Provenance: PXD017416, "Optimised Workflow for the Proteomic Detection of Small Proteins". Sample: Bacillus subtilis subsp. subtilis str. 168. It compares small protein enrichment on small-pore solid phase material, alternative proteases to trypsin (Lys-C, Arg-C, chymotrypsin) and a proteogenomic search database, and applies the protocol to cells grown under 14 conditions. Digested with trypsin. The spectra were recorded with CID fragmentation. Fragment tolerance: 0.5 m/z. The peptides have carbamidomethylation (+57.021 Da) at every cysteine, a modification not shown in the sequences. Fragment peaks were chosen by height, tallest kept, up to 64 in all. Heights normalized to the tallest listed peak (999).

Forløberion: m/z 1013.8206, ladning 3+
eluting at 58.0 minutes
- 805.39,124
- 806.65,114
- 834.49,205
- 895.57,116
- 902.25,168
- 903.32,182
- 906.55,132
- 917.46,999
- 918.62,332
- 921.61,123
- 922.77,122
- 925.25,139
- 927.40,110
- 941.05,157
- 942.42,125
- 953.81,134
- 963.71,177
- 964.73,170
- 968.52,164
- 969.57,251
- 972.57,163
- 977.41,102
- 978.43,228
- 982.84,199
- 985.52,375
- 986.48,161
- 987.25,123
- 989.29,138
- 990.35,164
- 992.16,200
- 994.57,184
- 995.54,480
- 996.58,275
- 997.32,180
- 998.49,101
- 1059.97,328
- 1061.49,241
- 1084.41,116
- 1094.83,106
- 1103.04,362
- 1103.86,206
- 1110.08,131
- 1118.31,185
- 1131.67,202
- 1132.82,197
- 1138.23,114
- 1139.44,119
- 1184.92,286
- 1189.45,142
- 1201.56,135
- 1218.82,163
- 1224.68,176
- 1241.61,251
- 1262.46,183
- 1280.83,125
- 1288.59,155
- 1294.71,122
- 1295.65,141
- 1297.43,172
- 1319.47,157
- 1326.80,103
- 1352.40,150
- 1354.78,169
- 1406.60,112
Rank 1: VTEEVIYSPADGTVMDLSDVPDPVFSQK as its M+1 isotope
P(correct): 50%
Neutral mass: 3038.440 Da (M+1 peak)
Fragment assignments: 917.46 [y8] | 1131.67 [y10] | 1218.82 [y11] | 1059.97 [y20(2+)] | 1103.04 [y21(2+)] | 1184.92 [y22(2+)] | 834.49 [b7] | 921.61 [b8] | 1110.08 [b21(2+)] | 918.62 [y8 13C]